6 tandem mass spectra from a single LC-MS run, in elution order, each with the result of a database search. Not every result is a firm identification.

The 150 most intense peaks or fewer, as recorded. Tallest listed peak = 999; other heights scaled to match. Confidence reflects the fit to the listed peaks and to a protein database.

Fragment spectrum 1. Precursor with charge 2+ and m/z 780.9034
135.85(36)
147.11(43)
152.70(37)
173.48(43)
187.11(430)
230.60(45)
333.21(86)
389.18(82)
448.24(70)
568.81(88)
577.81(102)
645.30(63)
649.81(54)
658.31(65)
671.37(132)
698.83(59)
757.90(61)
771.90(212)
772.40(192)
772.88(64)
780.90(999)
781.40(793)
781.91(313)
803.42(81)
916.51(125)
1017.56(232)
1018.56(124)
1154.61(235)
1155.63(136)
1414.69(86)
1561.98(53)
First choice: GYK(+58.01)HTLNQIDSVK
ID confidence: 70%
Fragment ions: 780.90 prec 2+, 781.40 prec 2+ M+1, 187.11 internal SV, 781.91 prec 2+ M+2, 1154.61 y10, 1017.56 y9, 771.90 prec-H2O 2+, 772.40 prec-H2O 2+ M+1, 671.37 y6-H2O, 916.51 y8, 1018.56 y9 M+1, 577.81 y10 2+, 568.81 y10-H2O 2+, 1414.69 b12, 333.21 y3, 389.18 b3-H2O, 803.42 y7, 448.24 y4, 658.31 b11 2+, 645.30 b5, 698.83 b12-H2O 2+, 649.81 b11-NH3 2+, 147.11 y1

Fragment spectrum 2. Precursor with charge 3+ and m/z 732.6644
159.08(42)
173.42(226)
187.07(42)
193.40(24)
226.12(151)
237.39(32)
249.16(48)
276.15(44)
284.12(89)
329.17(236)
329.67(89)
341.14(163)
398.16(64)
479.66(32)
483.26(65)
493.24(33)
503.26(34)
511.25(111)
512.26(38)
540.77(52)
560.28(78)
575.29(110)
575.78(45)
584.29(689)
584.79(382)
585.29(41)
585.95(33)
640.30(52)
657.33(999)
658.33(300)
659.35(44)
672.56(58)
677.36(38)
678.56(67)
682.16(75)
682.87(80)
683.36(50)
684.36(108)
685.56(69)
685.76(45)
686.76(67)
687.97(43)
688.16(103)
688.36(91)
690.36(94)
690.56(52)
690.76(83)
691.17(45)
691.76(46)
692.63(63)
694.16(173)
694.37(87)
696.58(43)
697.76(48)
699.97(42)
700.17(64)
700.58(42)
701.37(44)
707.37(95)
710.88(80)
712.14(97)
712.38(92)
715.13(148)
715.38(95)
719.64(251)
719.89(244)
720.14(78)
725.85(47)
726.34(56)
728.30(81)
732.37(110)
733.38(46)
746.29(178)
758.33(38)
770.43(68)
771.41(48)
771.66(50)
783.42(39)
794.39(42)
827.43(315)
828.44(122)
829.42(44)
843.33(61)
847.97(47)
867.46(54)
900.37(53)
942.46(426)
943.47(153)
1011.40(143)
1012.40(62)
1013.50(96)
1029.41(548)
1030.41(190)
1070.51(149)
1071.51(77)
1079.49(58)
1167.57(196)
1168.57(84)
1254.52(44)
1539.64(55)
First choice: GEDGKDGSPGEPGAN(+0.98)GLPGAAGER
ID confidence: 99%
Modified residues: deamidation on N15
Bond coverage: 11 of 23
Protein match: Collagen alpha-1(III) chain (COL3A1, P02461)
Fragment ions: 657.33 y7, 584.29 y13 2+, 1029.41 b11, 942.46 y10, 584.79 y13 2+ M+1, 827.43 y9, 658.33 y7 M+1, 329.17 y7 2+, 1167.57 y13, 1030.41 b11 M+1, 746.29 b8, 341.14 internal GEPG, 943.47 y10 M+1, 226.12 internal PGA, 1070.51 y12, 1011.40 b11-H2O, 828.44 y9 M+1, 511.25 internal PGAN(+0.98)GL, 575.29 y13-H2O 2+, 1013.50 y11, 329.67 y7 2+ M+1, 284.12 internal PGE, 1168.57 y13 M+1, 560.28 y6, 1071.51 y12 M+1, 398.16 internal PGAN(+0.98)G, 1012.40 b11-H2O M+1, 1539.64 b17, 900.37 b10, 640.30 y7-NH3, 725.85 y16 2+, 575.78 y13-NH3 2+, 1254.52 b14, 187.07 b2, 159.08 a2, 585.29 y13 2+ M+2, 503.26 y5

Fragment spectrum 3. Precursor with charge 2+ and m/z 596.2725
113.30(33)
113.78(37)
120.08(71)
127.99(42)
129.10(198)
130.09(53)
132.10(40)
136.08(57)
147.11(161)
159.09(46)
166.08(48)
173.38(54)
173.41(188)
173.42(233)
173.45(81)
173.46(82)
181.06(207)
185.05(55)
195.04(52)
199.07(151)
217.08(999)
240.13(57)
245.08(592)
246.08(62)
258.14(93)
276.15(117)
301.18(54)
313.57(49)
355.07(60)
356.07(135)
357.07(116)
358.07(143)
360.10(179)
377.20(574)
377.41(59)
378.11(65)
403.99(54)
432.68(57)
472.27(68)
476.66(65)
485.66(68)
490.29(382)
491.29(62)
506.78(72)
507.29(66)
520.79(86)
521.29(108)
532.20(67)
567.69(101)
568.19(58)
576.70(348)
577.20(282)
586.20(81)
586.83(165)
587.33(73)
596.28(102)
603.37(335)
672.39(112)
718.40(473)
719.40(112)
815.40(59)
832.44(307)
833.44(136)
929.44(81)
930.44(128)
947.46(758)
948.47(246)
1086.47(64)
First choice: DEDNN(+0.98)LLTEK
ID confidence: 95%
Modified residues: deamidation on N5
Bond coverage: 8 of 9
Protein match: SPARC (SPARC, P09486)
Fragment ions: 217.08 a2, 947.46 y8, 245.08 b2, 377.20 y3, 718.40 y6, 490.29 y4, 603.37 y5, 832.44 y7, 948.47 y8 M+1, 129.10 y1-H2O, 360.10 b3, 147.11 y1, 833.44 y7 M+1, 930.44 y8-NH3, 276.15 y2, 719.40 y6 M+1, 258.14 y2-H2O, 472.27 y4-H2O, 246.08 b2 M+1, 491.29 y4 M+1, 130.09 y1-NH3

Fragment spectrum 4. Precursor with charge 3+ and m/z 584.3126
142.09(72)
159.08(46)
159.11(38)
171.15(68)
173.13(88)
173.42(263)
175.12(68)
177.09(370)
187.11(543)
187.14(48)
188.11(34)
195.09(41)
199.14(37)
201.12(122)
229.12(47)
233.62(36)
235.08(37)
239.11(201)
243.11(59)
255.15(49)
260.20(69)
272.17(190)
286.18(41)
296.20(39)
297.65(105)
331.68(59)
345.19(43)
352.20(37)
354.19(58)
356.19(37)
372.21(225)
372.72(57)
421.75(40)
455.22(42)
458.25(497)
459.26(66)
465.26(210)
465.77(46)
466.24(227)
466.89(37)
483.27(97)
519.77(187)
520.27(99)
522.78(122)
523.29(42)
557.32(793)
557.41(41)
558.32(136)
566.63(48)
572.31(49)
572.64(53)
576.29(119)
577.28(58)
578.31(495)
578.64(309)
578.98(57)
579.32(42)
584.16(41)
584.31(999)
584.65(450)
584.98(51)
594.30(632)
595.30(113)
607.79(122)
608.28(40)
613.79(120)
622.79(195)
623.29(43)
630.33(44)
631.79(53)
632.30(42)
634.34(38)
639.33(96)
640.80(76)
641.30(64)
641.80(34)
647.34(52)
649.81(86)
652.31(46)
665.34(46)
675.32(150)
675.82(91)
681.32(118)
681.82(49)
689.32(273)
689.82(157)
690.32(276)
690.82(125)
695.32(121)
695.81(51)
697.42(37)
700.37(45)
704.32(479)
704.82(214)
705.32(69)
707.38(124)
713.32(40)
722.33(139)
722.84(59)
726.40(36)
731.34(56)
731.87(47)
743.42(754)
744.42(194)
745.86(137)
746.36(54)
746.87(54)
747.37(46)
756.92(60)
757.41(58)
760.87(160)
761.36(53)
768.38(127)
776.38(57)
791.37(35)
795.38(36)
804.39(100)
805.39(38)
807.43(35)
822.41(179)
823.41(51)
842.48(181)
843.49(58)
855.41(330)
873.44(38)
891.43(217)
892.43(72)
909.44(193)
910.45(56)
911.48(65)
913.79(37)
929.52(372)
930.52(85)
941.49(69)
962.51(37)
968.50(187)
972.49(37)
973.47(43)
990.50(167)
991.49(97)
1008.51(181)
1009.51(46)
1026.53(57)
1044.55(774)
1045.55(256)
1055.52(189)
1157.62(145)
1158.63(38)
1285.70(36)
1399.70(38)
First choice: HTLNQIDSVK(+58.01)VWPR
ID confidence: 75%
Fragment ions: 584.31 prec 3+, 557.32 y4, 1044.55 y8, 743.42 y5, 594.30 b5, 187.11 internal SV, 458.25 y3, 578.31 prec-H2O 3+, 584.65 prec 3+ M+1, 929.52 y7, 578.64 prec-H2O 3+ M+1, 1045.55 y8 M+1, 466.24 b4, 372.21 y5 2+, 891.43 b8-H2O, 465.26 y7 2+, 239.11 b2, 744.42 y5 M+1, 909.44 b8, 272.17 y2, 1008.51 b9, 842.48 y6, 822.41 b7, 990.50 b9-H2O, 1157.62 y9, 558.32 y4 M+1, 707.38 b6, 522.78 y8 2+, 201.12 internal ID-CO, 576.29 b5-H2O, 595.30 b5 M+1, 297.65 b5 2+, 804.39 b7-H2O, 930.52 y7 M+1, 892.43 b8-H2O M+1, 175.12 y1, 459.26 y3 M+1, 756.92 y12 2+, 243.11 internal NQ, 354.19 b6 2+, 843.49 y6 M+1, 1026.53 y8-H2O, 578.98 prec-H2O 3+ M+2, 372.72 y5 2+ M+1, 910.45 b8 M+1, 647.34 b11 2+, 584.98 prec 3+ M+2, 823.41 b7 M+1, 255.15 y2-NH3, 731.87 b12-NH3 2+, 229.12 internal ID, 1009.51 b9 M+1, 700.37 y11 2+, 345.19 b6-H2O 2+, 455.22 b8 2+, 579.32 y9 2+, 286.18 internal VK(+58.01), 421.75 y6 2+, 159.11 internal SV-CO, 634.34 y10-H2O 2+, 1158.63 y9 M+1, 352.20 b3, 356.19 internal LNQ, 233.62 b4 2+, 1285.70 y10, 807.43 y13 2+, 188.11 internal SV M+1

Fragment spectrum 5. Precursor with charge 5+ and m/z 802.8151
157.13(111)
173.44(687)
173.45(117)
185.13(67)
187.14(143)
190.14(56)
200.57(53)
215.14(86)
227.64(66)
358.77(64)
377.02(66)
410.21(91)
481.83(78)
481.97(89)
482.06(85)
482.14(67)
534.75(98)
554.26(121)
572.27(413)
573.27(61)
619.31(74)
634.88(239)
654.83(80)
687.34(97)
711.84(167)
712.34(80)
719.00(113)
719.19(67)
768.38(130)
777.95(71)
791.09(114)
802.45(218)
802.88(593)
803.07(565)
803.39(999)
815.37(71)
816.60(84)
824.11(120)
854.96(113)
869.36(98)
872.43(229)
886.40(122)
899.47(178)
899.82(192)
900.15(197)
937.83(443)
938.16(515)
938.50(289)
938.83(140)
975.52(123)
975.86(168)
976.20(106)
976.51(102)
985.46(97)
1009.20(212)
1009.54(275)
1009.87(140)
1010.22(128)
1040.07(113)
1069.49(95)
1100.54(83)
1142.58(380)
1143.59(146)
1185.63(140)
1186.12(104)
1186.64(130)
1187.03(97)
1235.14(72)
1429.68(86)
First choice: unassigned

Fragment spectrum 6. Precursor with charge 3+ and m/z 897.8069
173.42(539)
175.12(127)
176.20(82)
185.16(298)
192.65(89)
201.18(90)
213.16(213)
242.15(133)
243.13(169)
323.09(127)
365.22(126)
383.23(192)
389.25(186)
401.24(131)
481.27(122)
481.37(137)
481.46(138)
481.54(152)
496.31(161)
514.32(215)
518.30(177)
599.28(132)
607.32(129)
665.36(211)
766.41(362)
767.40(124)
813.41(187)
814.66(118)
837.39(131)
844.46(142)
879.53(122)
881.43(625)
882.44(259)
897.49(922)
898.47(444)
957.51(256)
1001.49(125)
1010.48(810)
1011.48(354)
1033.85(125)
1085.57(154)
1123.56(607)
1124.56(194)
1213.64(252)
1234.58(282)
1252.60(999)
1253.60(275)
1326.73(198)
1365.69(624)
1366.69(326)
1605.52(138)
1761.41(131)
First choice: VISTITNN(+0.98)IQQIIEIEDTFETLR
ID confidence: 50%
Alternatives: VISTITN(+0.98)NIQQIIEIEDTFETLR (confidence 45%)
Positional isomers that this scan does not fully resolve.
Protein match: Transforming growth factor-beta-induced protein ig-h3 (TGFBI, Q15582)
Fragment ions (best match): 1252.60 y10, 1010.48 y8, 881.43 y7, 1365.69 y11, 1123.56 y9, 766.41 y6, 1011.48 y8 M+1, 1366.69 y11 M+1, 185.16 a2, 1234.58 y10-H2O, 882.44 y7 M+1, 957.51 b9, 1213.64 b11, 514.32 b5, 213.16 b2, 665.36 y5, 1326.73 b12, 1124.56 y9 M+1, 383.23 b4-H2O, 389.25 y3, 518.30 y4, 243.13 internal IE, 496.31 b5-H2O, 1085.57 b10, 242.15 internal IQ, 401.24 b4, 175.12 y1

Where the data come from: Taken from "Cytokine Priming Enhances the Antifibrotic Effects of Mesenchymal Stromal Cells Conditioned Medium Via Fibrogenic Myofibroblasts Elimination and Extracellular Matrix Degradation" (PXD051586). The sample derives from Homo sapiens. Recorded for this sample: strain: adipose-derived mesenchymal stromal cells; material: conditioned medium; treatment: none (resting); extract: proteins retained on 3 kDa filter. Enzymatic digestion was performed using trypsin. The mass spectrometer used for acquisition was Orbitrap Fusion.